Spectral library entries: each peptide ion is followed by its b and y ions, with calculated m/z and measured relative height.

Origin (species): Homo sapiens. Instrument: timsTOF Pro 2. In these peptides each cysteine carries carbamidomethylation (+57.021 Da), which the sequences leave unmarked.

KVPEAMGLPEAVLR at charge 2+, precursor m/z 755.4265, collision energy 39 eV
387.271; 0.537 <y(3)> / 454.266; 0.081 <b(4)> / 458.309; 0.585 <y(4)>
525.303; 0.537 <b(5)> / 587.351; 0.374 <y(5)> / 656.344; 0.447 <b(6)>
684.404; 1.000 <y(6)> / 713.365; 0.708 <b(7)> / 797.488; 0.740 <y(7)>
826.449; 0.602 <b(8)> / 854.509; 0.342 <y(8)> / 923.502; 0.829 <b(9)>
985.550; 0.813 <y(9)> / 1056.587; 0.959 <y(10)> / 1185.630; 0.406 <y(11)>
1222.650; 0.521 <b(12)> / 1282.682; 0.301 <y(12)>

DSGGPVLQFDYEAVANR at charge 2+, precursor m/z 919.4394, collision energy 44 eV
289.162; 0.389 <y(2)> / 317.109; 0.595 <b(4)> / 360.199; 1.000 <y(3)>
414.162; 0.385 <b(5)> / 459.267; 0.325 <y(4)> / 513.230; 0.254 <b(6)>
530.305; 0.897 <y(5)> / 626.314; 0.250 <b(7)> / 659.347; 0.397 <y(6)>
754.373; 0.500 <b(8)> / 822.410; 0.198 <y(7)> / 937.437; 0.353 <y(8)>
1084.506; 0.139 <y(9)> / 1212.564; 0.492 <y(10)> / 1325.648; 0.341 <y(11)>
1379.611; 0.294 <b(13)>

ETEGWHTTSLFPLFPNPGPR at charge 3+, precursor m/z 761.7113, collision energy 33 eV
319.174; 0.721 <y(6)^2> / 392.709; 0.459 <y(7)^2> / 426.246; 0.416 <y(4)>
471.701; 0.459 <b(8)^2> / 497.777; 0.708 <y(9)^2> / 540.289; 0.185 <y(5)>
571.311; 0.738 <y(10)^2> / 571.759; 0.506 <b(10)^2> / 637.342; 0.914 <y(6)>
645.293; 1.000 <b(11)^2> / 784.410; 0.348 <y(7)> / 841.348; 0.086 <b(7)>
897.494; 0.189 <y(8)> / 994.547; 0.442 <y(9)> / 1029.427; 0.223 <b(9)>
1141.615; 0.245 <y(10)> / 1142.511; 0.283 <b(10)> / 1289.580; 0.777 <b(11)>

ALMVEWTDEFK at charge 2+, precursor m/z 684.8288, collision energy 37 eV
294.181; 0.649 <y(2)> / 423.224; 0.402 <y(3)> / 538.251; 0.758 <y(4)>
544.280; 0.381 <b(5)> / 639.298; 0.387 <y(5)> / 730.359; 0.500 <b(6)>
825.378; 0.516 <y(6)> / 954.420; 1.000 <y(7)> / 1053.489; 0.392 <y(8)>
1075.476; 0.387 <b(9)> / 1184.529; 0.356 <y(9)>

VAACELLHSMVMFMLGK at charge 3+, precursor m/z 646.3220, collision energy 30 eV
317.218; 0.551 <y(3)> / 448.259; 0.500 <y(4)> / 531.223; 0.326 <b(5)>
590.787; 0.479 <y(10)^2> / 595.327; 0.286 <y(5)> / 647.329; 1.000 <y(11)^2>
703.871; 0.424 <y(12)^2> / 726.368; 0.638 <y(6)> / 768.393; 0.240 <y(13)^2>
825.436; 0.531 <y(7)> / 848.408; 0.521 <y(14)^2> / 883.927; 0.428 <y(15)^2>
919.445; 0.623 <y(16)^2> / 1043.509; 0.092 <y(9)> / 1112.523; 0.122 <b(10)>
1180.568; 0.439 <y(10)>

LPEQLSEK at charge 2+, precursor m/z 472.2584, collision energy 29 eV
276.155; 1.000 <y(2)> / 363.187; 0.740 <y(3)> / 468.245; 0.250 <b(4)>
476.271; 0.730 <y(4)> / 604.330; 0.270 <y(5)> / 733.373; 0.670 <y(6)>
830.425; 0.670 <y(7)>

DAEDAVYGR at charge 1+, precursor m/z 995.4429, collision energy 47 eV
395.204; 0.775 <y(3)> / 431.141; 1.000 <b(4)> / 565.309; 0.530 <y(5)>
680.336; 0.980 <y(6)> / 764.310; 0.643 <b(7)> / 809.379; 0.543 <y(7)>
880.416; 0.543 <y(8)>

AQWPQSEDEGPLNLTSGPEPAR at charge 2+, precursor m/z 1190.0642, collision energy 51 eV
200.103; 1.000 <b(2)> / 611.294; 0.480 <b(5)> / 626.326; 0.890 <y(6)>
713.358; 0.780 <y(7)> / 814.405; 0.930 <y(8)>

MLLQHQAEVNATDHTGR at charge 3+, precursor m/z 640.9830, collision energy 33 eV
245.132; 0.429 <b(2)> / 470.247; 0.278 <y(4)> / 476.239; 0.935 <b(8)^2>
486.274; 0.444 <b(4)> / 525.774; 0.541 <b(9)^2> / 585.274; 0.495 <y(5)>
623.333; 0.409 <b(5)> / 668.838; 0.616 <b(12)^2> / 686.322; 1.000 <y(6)>
718.337; 0.490 <y(13)^2> / 751.392; 0.045 <b(6)> / 757.359; 0.348 <y(7)>
822.429; 0.646 <b(7)> / 871.402; 0.434 <y(8)> / 895.451; 0.535 <y(16)^2>
951.472; 0.788 <b(8)> / 970.470; 0.485 <y(9)> / 1050.540; 0.404 <b(9)>
1099.513; 0.541 <y(10)> / 1164.583; 0.106 <b(10)> / 1170.550; 0.449 <y(11)>
1235.620; 0.258 <b(11)>

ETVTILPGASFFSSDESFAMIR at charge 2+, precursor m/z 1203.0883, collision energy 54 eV
288.203; 0.165 <y(2)> / 330.166; 0.311 <b(3)> / 419.243; 0.274 <y(3)>
431.214; 1.000 <b(4)> / 490.281; 0.186 <y(4)> / 544.298; 0.708 <b(5)>
637.349; 0.163 <y(5)> / 657.382; 0.590 <b(6)> / 724.381; 0.139 <y(6)>
754.435; 0.186 <b(7)> / 811.456; 0.226 <b(8)> / 853.424; 0.226 <y(7)>
882.493; 0.344 <b(9)> / 968.451; 0.092 <y(8)> / 969.525; 0.042 <b(10)>
1055.483; 0.288 <y(9)> / 1116.594; 0.149 <b(11)> / 1142.515; 0.354 <y(10)>
1289.583; 0.208 <y(11)> / 1436.651; 0.158 <y(12)> / 1523.683; 0.309 <y(13)>
1594.721; 0.021 <y(14)> / 1651.742; 0.078 <y(15)>

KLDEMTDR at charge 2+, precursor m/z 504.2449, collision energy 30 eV
357.213; 0.231 <b(3)> / 391.194; 0.498 <y(3)> / 522.234; 0.484 <y(4)>
651.277; 0.295 <y(5)> / 766.304; 1.000 <y(6)> / 879.388; 0.801 <y(7)>

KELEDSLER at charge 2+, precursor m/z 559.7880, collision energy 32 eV
304.162; 0.080 <y(2)> / 371.229; 0.215 <b(3)> / 417.246; 0.100 <y(3)>
500.271; 0.078 <b(4)> / 504.278; 0.279 <y(4)> / 615.298; 0.206 <b(5)>
619.305; 0.333 <y(5)> / 702.330; 0.114 <b(6)> / 748.347; 0.739 <y(6)>
944.457; 0.026 <b(8)> / 990.474; 1.000 <y(8)>

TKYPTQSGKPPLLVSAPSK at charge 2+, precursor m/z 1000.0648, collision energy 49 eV
331.198; 0.071 <y(3)> / 393.213; 0.716 <b(3)> / 402.235; 0.536 <y(4)>
489.267; 0.748 <y(5)> / 591.314; 0.543 <b(5)> / 719.372; 0.953 <b(6)>
991.521; 1.000 <b(9)> / 1008.609; 0.559 <y(10)> / 1136.704; 0.788 <y(11)>
1193.725; 0.788 <y(12)> / 1280.757; 0.992 <y(13)> / 1510.863; 0.087 <b(14)>

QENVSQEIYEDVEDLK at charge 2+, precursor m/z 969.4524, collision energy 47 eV
258.108; 1.000 <b(2)> / 372.151; 0.728 <b(3)> / 471.220; 0.712 <b(4)>
504.266; 0.912 <y(4)> / 603.335; 0.760 <y(5)> / 686.310; 0.800 <b(6)>
718.362; 1.000 <y(6)> / 815.353; 0.640 <b(7)> / 847.404; 0.728 <y(7)>
928.437; 0.512 <b(8)> / 1010.468; 0.504 <y(8)> / 1123.552; 0.432 <y(9)>
1252.594; 0.344 <y(10)> / 1566.753; 0.560 <y(13)>